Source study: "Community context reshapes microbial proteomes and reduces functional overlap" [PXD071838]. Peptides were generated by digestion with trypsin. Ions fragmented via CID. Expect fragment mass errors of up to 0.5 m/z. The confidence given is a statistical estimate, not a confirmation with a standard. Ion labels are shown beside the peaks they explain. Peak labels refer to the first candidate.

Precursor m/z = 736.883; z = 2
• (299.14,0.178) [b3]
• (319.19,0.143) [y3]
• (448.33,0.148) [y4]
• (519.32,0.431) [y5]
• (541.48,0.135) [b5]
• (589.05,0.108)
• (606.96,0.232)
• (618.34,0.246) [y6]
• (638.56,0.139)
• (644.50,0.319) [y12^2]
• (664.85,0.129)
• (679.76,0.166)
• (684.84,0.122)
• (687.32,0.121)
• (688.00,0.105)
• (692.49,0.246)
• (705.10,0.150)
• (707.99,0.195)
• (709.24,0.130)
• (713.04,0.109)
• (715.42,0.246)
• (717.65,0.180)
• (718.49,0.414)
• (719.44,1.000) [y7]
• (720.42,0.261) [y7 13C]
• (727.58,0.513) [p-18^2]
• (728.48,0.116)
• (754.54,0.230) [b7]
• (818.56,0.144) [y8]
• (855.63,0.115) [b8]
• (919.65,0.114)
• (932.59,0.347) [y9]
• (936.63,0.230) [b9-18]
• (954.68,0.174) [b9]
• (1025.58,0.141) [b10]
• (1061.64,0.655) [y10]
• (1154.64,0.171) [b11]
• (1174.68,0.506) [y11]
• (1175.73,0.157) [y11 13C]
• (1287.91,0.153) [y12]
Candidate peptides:
- NALLENVTVAEDGK (0.99)
Modifications: none; Molecular formula: C62H105N17O24; Calculated monoisotopic mass: 1471.7518 Da; Cleavages seen: 10 of 13; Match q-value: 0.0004; Protein's organism: Xylanibacter ruminicola; Observed mass: 1471.751 Da; Order not fixed by the main ion series: N1-A2, D12-K14